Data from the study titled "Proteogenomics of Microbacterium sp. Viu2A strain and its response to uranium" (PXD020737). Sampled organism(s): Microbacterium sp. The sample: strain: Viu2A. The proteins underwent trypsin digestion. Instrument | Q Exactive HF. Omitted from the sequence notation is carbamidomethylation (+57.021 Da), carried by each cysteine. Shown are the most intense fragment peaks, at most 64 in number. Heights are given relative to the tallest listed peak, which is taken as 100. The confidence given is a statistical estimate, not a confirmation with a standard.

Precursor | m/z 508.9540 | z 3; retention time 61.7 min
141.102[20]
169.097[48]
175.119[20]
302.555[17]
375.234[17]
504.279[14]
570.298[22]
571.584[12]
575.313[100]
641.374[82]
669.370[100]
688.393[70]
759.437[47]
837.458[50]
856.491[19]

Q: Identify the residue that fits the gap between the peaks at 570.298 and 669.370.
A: They sit 99.072 apart, and that matches valine (V) (residue mass 99.068).

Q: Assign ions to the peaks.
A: 175.12 [y1], 375.23 [y3], 504.28 [y4], 575.31 [y5], 688.39 [y6], 759.44 [y7], 856.49 [y8], 570.30 [b6], 669.37 [b7], 837.46 [b9], 641.37 [a7], 141.10 [int PA-CO], 169.10 [int PA]

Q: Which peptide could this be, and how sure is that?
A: ALRDGGVPALAEVTR (confident, 99%)

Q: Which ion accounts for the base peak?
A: The peak at m/z 575.313 is assigned to y5, which represents the last 5 residues (AEVTR), charge 1+.